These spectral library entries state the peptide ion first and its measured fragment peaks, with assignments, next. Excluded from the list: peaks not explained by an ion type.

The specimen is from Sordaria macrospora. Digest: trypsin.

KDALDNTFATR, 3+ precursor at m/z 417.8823
87.055	73	immonium N
88.040	89	immonium D
120.081	584	immonium F
158.093	82	y1-NH3
175.119	243	y1
226.118	61	b2-H2O
244.130	95	b2
276.166	219	y2
315.166	84	b3
329.194	45	y3-H2O
330.177	43	y3-NH3
347.204	999	y3
428.249	119	b4
494.273	683	y4
543.277	179	b5
595.320	63	y5
640.293	82	b6-NH3
657.323	106	b6
691.351	53	y6-H2O
740.356	67	b7-H2O
741.342	58	b7-NH3
758.368	76	b7
806.379	50	y7-H2O
Assignment confidence: very high

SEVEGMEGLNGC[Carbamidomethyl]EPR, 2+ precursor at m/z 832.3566
175.119	53	y1
187.071	50	int EG
189.086	157	a2
201.124	64	int EV-CO
217.081	641	b2
229.117	104	int EV
272.171	394	y2
286.139	99	int VEG
298.139	35	b3-H2O
300.102	48	int EGM-H2O
316.149	227	b3
318.110	60	int EGM
401.214	49	y3
427.178	35	b4-H2O
502.212	61	b5
561.243	58	y4
615.240	31	b6-H2O
618.265	275	y5
732.309	453	y6
845.392	156	y7
885.384	63	y8-NH3
902.413	999	y8
1013.443	73	y9-H2O
1014.419	52	y9-NH3
1031.455	797	y9
1162.495	238	y10
1201.508	28	y11-H2O
1202.488	26	y11-NH3
1219.515	934	y11
1348.559	402	y12
Assignment confidence: very high